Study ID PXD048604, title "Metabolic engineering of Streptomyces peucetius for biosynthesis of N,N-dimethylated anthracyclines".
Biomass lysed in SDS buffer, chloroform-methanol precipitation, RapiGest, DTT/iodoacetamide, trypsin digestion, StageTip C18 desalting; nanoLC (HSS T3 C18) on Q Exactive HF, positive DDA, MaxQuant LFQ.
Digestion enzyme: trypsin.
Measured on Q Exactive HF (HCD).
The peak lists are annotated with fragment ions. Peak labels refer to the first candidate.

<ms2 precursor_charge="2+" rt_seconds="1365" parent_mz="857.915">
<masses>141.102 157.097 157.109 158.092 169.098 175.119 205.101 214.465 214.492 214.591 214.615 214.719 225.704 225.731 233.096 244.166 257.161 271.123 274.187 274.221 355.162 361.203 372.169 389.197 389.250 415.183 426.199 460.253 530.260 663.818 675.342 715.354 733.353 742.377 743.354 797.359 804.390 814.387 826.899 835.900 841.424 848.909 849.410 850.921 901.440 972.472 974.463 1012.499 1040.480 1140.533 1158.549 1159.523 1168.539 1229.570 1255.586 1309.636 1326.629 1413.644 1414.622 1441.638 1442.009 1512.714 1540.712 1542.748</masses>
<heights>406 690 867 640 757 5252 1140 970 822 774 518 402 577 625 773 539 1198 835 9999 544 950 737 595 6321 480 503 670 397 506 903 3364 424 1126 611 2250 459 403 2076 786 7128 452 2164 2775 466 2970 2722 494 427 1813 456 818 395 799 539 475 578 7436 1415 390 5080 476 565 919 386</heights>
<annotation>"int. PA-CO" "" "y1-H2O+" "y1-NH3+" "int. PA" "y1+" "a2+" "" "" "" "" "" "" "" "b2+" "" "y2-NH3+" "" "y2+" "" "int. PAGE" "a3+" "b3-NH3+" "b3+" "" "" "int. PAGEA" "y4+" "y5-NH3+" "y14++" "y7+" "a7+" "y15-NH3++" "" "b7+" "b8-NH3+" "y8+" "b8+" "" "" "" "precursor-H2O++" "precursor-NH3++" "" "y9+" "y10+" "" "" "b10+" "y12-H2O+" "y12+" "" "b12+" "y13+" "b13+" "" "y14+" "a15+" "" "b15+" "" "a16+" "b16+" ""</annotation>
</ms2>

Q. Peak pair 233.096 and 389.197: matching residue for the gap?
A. The gap is 156.101, which matches arginine (R), residue mass 156.101.

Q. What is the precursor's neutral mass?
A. The neutral mass is 1713.815 Da, from (m/z − 1.00728) × 2.

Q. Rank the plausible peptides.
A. TMRPAGEAPEGASGEVR [secure, 99%]

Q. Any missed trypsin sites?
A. Zero.